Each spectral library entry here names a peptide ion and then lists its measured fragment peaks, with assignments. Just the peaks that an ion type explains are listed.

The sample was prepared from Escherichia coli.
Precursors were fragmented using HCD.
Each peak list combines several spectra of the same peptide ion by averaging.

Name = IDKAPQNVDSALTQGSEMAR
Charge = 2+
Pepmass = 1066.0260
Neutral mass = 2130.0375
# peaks
175.120;17 y1+,
226.119;25 PQ internal,
229.120;5 b2+,
244.130;10 DK internal,
297.158;6 APQ internal,
315.168;11 DKA internal,
339.204;6 b3-H2O+,
340.162;15 PQN internal,
357.217;13 b3+,
377.196;8 y3+,
410.241;27 b4-H2O+,
428.252;54 b4+,
439.232;12 PQNV internal,
554.257;15 PQNVD internal,
650.293;19 y6+,
778.349;12 y7+,
843.897;9 y16-NH3++,
852.404;26 y16++,
879.397;30 y8+,
887.917;8 y17++,
888.432;7 y17++ isotope,
951.971;10 y18++,
992.485;23 y9+,
1057.517;9 parent-NH3++,
1063.521;19 y10+,
1150.553;54 y11+,
1265.582;59 y12+,
1364.656;19 y13+,
1478.693;28 y14+,
1589.738;6 y15-NH3+,
1606.755;10 y15+,
1685.811;6 y16-H2O+,
1703.811;100 y16+,
1774.844;10 y17+
//
Conf.: 99%

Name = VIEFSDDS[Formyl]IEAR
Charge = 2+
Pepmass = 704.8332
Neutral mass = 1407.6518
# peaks
102.055;9 immonium E,
120.081;42 immonium F,
175.119;32 y1+,
185.165;100 a2+,
213.160;53 b2+,
246.157;19 y2+,
314.172;20 IEA internal,
342.202;19 b3+,
375.198;10 y3+,
558.298;11 b5-H2O+,
603.312;15 y5+,
718.337;18 y6+,
833.361;15 y7+,
920.394;37 y8+,
1067.465;37 y9+,
1196.507;41 y10+
//
Conf.: 99%